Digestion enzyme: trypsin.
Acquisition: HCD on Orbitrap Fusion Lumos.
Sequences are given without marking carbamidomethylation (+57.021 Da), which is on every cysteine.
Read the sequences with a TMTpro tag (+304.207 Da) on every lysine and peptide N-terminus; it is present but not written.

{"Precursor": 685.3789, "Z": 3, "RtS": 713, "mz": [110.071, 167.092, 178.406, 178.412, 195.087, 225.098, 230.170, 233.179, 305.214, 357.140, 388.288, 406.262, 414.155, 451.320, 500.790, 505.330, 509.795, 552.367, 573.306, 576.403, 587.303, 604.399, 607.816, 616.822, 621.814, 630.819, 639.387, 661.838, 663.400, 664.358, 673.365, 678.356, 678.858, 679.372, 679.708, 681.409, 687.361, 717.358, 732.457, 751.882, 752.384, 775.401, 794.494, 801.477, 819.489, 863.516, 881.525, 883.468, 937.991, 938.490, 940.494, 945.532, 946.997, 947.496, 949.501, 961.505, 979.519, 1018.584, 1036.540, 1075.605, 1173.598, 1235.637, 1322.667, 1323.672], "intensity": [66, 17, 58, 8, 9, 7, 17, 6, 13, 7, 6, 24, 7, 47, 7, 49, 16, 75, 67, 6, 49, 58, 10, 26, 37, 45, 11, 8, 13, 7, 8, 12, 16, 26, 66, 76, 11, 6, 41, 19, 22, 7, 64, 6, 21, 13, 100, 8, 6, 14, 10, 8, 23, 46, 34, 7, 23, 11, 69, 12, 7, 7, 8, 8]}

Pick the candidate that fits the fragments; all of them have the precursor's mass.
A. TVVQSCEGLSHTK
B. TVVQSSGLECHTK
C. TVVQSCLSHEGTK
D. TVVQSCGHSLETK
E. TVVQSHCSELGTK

(D)
Matched b and y ions: 14 for A, 12 for B, 14 for C, 24 for D and 12 for E.

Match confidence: 0.99
Peak assignments: y1 = 451.32 | y2 = 552.37 | y3 = 681.41 | y4 = 794.49 | y5 = 881.53 | y6 = 1018.58 | y6++ = 509.80 | y7 = 1075.61 | y8 = 1235.64 | y9 = 1322.67 | y9++ = 661.84 | y11++ = 775.40 | b1 = 406.26 | b2 = 505.33 | b3 = 604.40 | b4 = 732.46 | b5 = 819.49 | b6 = 979.52 | b7 = 1036.54 | b8 = 1173.60 | b8++ = 587.30 | b9++ = 630.82 | b10++ = 687.36 | b11++ = 751.88 | y3-H2O = 663.40 | y5-H2O = 863.52 | y6-H2O++ = 500.79 | y10-NH3++ = 717.36 | b5-H2O = 801.48 | b6-H2O = 961.51 | b9-H2O++ = 621.81 | b10-H2O++ = 678.36 | a3 = 576.40 | p-H2O+++ = 679.37 | p-NH3+++ = 679.71 | internal GH-CO = 167.09 | internal GH = 195.09 | internal HS = 225.10 | imm. H = 110.07 | whole tag = 305.21 | b10-H2O++ isotope = 678.86 | b11++ isotope = 752.38 | y9 isotope = 1323.67